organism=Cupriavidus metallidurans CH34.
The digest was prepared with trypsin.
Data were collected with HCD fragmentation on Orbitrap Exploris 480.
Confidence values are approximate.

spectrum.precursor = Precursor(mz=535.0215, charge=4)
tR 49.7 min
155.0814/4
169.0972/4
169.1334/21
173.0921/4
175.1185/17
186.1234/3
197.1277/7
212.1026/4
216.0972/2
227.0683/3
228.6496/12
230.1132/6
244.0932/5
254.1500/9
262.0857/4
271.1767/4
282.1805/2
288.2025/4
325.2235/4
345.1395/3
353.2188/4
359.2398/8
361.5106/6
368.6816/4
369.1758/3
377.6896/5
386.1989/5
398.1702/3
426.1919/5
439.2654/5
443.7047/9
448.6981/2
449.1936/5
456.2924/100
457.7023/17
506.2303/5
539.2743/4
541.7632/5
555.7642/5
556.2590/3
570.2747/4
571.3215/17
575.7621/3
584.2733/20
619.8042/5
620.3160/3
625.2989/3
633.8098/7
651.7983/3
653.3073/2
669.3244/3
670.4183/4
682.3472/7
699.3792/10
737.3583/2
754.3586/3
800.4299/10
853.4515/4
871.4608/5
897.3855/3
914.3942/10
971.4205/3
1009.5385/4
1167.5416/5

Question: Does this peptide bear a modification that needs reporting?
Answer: Yes. Reportable: carbamidomethylation on C2 and carbamidomethylation on C7.

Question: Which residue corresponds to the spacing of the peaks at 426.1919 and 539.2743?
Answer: A gap of 113.0824 fits leucine or isoleucine (L/I), residue mass 113.0841.

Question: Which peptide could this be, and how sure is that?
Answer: KC(cam)HLNTC(cam)PVGVATQDPALR
Chance of being right: 0.99

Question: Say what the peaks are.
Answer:
y1: 175.1185
y2: 288.2025
y3: 359.2398
y4: 456.2924
y4²⁺: 228.6496
y5: 571.3215
y6: 699.3792
y7: 800.4299
y8: 871.4608
b3: 426.1919
b4: 539.2743
b6: 754.3586
b6²⁺: 377.6896
b7: 914.3942
b7²⁺: 457.7023
b8²⁺: 506.2303
b9²⁺: 555.7642
b10: 1167.5416
b10²⁺: 584.2733
b11²⁺: 633.8098
b12²⁺: 669.3244
y2-NH3: 271.1767
y4-NH3: 439.2654
y6-NH3: 682.3472
y8-H2O: 853.4515
y10-H2O: 1009.5385
b6-H2O²⁺: 368.6816
b6-NH3²⁺: 369.1758
b7-H2O²⁺: 448.6981
b7-NH3²⁺: 449.1936
b10-NH3²⁺: 575.7621
b11-NH3²⁺: 625.2989
internal AT-H2O: 155.0814
internal PA: 169.0972
internal PV-CO: 169.1334
internal AT: 173.0921
internal PV: 197.1277
internal TQ-H2O: 212.1026
internal NT: 216.0972
internal TQ: 230.1132
internal QD: 244.0932
internal PVG: 254.1500
internal TC(cam): 262.0857
internal PAL: 282.1805
internal TQD: 345.1395
internal PVGV: 353.2188